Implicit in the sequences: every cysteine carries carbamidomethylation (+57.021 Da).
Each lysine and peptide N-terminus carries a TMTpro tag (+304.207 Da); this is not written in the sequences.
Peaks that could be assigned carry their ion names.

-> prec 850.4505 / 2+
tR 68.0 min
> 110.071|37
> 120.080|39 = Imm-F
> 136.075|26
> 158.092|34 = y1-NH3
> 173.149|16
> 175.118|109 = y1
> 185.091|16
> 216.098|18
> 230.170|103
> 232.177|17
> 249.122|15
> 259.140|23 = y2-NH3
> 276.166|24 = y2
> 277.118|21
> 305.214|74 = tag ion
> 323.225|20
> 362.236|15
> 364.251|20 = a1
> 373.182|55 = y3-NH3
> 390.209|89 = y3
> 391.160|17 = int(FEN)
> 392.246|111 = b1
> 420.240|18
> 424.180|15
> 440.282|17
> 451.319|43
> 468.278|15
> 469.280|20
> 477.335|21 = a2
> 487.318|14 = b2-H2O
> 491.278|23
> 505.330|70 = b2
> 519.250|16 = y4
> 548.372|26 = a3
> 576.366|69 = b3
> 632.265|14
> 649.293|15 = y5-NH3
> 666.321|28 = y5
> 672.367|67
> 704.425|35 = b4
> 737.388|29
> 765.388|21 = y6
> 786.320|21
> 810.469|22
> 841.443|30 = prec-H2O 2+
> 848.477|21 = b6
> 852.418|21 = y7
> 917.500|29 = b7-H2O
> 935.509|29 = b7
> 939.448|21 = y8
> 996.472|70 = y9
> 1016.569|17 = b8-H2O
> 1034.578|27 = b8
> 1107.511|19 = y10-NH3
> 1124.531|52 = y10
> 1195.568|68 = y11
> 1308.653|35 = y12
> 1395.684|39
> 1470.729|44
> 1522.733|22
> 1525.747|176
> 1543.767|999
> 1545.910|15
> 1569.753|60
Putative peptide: SLAQGSSVFENTR
Estimated confidence: very strong, 99%
Could also be: n/a
Modifications: only the fixed ones
Monoisotopic mass: 1698.8862 Da
Error: +0.2 ppm
Matched intensity: 41%
Cleavages seen: 12 of 12
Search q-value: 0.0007
Organism: Mus musculus

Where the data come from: The origin of the sample is Mus musculus. The enzyme used for digestion was trypsin. Mass spectrometer used: Orbitrap Fusion Lumos.